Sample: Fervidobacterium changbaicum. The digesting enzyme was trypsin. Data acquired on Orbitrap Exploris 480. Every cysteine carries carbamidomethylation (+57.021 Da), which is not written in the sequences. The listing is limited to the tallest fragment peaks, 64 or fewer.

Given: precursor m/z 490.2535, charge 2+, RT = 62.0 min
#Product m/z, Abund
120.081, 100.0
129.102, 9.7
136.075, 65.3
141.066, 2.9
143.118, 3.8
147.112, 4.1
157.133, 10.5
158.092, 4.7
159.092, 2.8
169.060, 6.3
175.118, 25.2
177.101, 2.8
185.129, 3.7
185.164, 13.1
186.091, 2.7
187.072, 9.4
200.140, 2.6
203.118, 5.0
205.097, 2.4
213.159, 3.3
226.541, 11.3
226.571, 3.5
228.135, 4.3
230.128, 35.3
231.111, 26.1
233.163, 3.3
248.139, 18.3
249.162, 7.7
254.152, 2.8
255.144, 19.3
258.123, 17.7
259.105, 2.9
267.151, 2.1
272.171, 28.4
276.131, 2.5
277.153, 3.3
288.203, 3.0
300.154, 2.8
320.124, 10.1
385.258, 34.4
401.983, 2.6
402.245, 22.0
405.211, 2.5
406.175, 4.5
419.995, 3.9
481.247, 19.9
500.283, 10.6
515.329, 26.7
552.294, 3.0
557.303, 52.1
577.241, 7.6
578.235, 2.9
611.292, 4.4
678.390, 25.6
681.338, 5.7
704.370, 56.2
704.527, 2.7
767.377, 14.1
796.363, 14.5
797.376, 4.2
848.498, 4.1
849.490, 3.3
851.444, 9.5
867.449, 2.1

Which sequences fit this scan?
QFFGDIPR
Est. probability: 99%

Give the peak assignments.
y_1 = 175.12, y_2 = 272.17, y_3 = 385.26, y_4 = 500.28, y_5 = 557.30, y_6 = 704.37, y_7 = 851.44, b_2 = 276.13, y_1-NH3 = 158.09, y_2-NH3 = 255.14, b_2-H2O = 258.12, b_2-NH3 = 259.11, b_3-NH3 = 406.18, b_5-H2O = 577.24, a_2 = 248.14, parent-H2O^2 = 481.25, internal FG-CO = 177.10, internal FG = 205.10, internal FGD = 320.12, immonium F = 120.08